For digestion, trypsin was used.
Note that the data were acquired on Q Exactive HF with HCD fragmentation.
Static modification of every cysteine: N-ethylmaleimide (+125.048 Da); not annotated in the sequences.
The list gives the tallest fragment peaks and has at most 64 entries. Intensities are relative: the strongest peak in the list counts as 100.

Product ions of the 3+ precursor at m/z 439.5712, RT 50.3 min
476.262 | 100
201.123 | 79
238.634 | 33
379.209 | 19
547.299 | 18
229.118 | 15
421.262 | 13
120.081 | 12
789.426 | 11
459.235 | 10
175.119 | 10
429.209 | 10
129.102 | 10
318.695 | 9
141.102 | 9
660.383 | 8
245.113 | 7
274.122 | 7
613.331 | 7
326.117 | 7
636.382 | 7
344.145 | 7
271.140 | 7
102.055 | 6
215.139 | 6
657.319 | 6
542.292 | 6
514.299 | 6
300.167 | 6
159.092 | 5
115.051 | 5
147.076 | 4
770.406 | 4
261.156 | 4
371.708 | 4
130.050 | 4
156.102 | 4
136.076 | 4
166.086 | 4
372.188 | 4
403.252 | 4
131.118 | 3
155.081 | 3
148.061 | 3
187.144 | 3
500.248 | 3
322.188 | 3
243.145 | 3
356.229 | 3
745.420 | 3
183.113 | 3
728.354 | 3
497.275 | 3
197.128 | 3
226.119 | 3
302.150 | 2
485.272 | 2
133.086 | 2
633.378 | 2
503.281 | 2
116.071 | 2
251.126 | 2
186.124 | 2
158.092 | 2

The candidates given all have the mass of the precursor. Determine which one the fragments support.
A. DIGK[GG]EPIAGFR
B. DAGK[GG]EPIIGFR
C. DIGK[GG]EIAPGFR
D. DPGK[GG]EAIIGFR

Selected: C, DIGK[GG]EIAPGFR. Matched b and y ions per candidate: 7 for A, 3 for B, 11 for C and 3 for D.

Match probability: 99%
Fragment annotation: 102.055 [imm E]; 120.081 [imm F]; 155.081 [int(PG)]; 158.092 [y1-NH3]; 175.119 [y1]; 201.123 [a2]; 226.119 [int(APG)]; 229.118 [b2]; 238.634 [y4++]; 300.167 [int(GK[GG])]; 302.150 [int(PGF)]; 322.188 [y2]; 372.188 [int(K[GG]E)]; 379.209 [y3]; 429.209 [int(GK[GG]E)]; 459.235 [y4-NH3]; 476.262 [y4]; 485.272 [int(K[GG]EI)]; 542.292 [int(IGK[GG]E)]; 547.299 [y5]; 657.319 [b5]; 660.383 [y6]; 770.406 [b6]; 789.426 [y7]